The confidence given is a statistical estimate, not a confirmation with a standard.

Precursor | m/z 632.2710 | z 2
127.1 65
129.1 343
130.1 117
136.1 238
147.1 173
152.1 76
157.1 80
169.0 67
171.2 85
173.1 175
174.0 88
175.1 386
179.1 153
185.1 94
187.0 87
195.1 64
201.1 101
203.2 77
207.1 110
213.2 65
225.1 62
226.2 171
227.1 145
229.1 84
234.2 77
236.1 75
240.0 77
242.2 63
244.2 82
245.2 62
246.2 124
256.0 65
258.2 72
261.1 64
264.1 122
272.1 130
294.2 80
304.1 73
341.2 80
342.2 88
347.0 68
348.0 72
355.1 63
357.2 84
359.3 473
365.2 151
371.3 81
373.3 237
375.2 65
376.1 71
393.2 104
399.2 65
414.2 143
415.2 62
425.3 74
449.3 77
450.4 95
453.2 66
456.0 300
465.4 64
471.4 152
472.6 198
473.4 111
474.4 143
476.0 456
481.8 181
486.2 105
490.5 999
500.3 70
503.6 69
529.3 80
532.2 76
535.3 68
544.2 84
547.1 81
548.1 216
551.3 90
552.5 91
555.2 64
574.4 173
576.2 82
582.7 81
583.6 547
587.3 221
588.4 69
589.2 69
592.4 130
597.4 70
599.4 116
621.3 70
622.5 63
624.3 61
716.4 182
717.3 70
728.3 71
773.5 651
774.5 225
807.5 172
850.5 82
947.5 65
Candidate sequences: {"ADS[Phospho]HGELDLAR": "99%"}
Mods: phosphorylation on S3 | Error: -1.4 ppm | Bond coverage: 9 of 10 | Precursor neutral mass: 1262.527 Da | Residues whose order the peaks leave open: A1-D2
Annotation: 490.5 is y9-H3PO4^2 | 773.5 is y7 | 583.6 is parent-H3PO4^2 | 359.3 is y3 | 175.1 is y1 | 456.0 is y8^2 | 774.5 is y7+i | 587.3 is y5 | 548.1 is b5 | 716.4 is y6 | 474.4 is y4 | 246.2 is y2 | 393.2 is b4-H3PO4 | 342.2 is y3-NH3 | 187.0 is b2 | 229.1 is y2-NH3 | 341.2 is y3-H2O | 157.1 is y1-H2O | 294.2 is y5^2 | 717.3 is y6+i | 588.4 is y5+i | 169.0 is b2-H2O | 256.0 is b3-H3PO4

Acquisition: Sample origin: Mus musculus. Measurements were performed with Orbitrap Fusion Lumos as the instrument. Fragments were measured at unit resolution, so match them within 0.5 m/z.